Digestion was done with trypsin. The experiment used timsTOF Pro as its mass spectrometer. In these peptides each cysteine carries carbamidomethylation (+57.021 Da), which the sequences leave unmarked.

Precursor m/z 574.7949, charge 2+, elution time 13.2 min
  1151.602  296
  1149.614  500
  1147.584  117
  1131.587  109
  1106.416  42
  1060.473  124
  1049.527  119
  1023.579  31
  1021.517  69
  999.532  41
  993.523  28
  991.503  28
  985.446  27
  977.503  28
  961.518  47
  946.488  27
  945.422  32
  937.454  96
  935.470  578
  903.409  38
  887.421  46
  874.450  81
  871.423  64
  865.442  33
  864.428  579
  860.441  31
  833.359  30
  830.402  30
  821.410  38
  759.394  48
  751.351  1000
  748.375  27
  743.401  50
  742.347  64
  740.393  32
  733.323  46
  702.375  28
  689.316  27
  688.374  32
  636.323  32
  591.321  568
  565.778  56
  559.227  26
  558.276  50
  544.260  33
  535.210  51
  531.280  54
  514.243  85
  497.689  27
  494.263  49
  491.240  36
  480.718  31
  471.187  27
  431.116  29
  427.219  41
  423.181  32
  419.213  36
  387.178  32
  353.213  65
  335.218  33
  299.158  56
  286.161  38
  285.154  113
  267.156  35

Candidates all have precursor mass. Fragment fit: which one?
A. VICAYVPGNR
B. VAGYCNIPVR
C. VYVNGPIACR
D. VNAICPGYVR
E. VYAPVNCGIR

Best fit: D

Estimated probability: 99%
Annotation:
285.154 b3
494.263 y4
558.276 b5
565.778 precursor-H2O++
591.321 y5
751.351 y6
864.428 y7
935.470 y8
1049.527 y9